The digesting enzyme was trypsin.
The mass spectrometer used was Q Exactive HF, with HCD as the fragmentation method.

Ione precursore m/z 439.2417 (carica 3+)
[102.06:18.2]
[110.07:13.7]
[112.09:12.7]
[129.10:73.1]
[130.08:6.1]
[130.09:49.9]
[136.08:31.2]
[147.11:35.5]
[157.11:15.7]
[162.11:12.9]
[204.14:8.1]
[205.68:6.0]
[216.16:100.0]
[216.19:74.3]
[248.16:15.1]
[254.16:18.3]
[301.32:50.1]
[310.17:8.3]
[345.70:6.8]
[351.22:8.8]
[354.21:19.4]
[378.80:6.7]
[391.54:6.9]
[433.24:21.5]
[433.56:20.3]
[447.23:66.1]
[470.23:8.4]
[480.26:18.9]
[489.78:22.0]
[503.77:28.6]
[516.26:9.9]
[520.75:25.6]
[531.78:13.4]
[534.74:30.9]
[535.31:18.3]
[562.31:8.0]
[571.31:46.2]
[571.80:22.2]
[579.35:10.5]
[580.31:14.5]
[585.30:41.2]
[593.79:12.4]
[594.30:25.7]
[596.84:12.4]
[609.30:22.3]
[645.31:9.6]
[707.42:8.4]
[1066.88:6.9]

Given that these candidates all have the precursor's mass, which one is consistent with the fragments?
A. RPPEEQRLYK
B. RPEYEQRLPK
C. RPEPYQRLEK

A = RPPEEQRLYK. Matched b and y ion counts: 12 for A, 5 for B and 6 for C.

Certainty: 99%
Explained peaks: 129.10 = y1-H2O; 447.23 = b7++; 130.09 = y1-NH3; 585.30 = b9++; 147.11 = y1; 136.08 = Y immonium; 503.77 = b8++; 609.30 = b5; 571.80 = y9-NH3++; 433.24 = precursor-H2O+++; 433.56 = precursor-NH3+++; 354.21 = y5++; 480.26 = b4; 254.16 = b2; 102.06 = E immonium; 580.31 = y9++; 531.78 = y8++; 112.09 = R-NH3 immonium; 707.42 = y5; 310.17 = y2; 345.70 = y5-NH3++